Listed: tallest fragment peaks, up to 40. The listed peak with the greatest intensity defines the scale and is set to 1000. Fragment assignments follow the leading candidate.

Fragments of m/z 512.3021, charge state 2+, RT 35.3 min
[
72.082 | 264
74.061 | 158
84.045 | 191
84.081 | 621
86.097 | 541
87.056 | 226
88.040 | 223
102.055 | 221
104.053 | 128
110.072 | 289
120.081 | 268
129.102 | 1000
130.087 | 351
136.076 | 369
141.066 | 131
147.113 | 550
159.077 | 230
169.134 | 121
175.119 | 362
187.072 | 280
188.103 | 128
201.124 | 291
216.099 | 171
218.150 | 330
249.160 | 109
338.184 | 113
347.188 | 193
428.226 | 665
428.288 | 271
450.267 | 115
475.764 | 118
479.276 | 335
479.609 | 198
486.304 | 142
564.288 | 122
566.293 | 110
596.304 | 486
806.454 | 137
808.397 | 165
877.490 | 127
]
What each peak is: y1 +K at 147.113, y2 +A at 218.150, y4 +PL at 428.288, b4 at 428.226, b7²⁺ +PAP at 347.188, b8 +L at 806.454, b9 +A at 877.490, y1-H2O at 129.102, y1-NH3 at 130.087, y2-NH3 at 201.124, b7-H2O²⁺ at 338.184, V immonium at 72.082, K-NH3 immonium at 84.081, L/I immonium at 86.097, D immonium at 88.040
ID: RGVDPAPLAK (confidence 99%)
Modifications: none
Elemental formula: C45H78N14O13
Calculated monoisotopic mass: 1022.5873 Da
Mass error: +2.3 ppm
Share of listed intensity explained: 52%
Bonds covered: 5 of 9
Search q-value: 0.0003
Order not shown by the fragments: R1-D4, P5-A6

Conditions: Organisms in this study: Homo sapiens and Mus musculus. Enzyme: trypsin. Instrument used: Q Exactive.